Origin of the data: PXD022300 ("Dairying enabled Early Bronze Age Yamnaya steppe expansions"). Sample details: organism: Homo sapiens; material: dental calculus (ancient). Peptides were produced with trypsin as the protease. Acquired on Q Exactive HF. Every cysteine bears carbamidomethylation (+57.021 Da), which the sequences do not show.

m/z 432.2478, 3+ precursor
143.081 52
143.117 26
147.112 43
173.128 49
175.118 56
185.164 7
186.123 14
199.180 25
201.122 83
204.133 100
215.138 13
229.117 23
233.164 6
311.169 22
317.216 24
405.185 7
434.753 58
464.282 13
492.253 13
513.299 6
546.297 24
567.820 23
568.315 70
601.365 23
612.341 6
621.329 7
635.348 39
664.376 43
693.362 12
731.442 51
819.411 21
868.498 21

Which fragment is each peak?
143.08,b2
147.11,y1
186.12,y2-H2O
204.13,y2
317.22,y3
434.75,y8^2
464.28,y4
546.30,b11^2
568.32,y11-NH3^2
612.34,y12^2
731.44,y7
868.50,y8

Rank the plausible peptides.
AAQGVHGPLFIGK
Certainty: 0.99
Next best: none

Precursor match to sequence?
The calculated m/z equals 432.2471; accordingly, the error equals +1.7 ppm.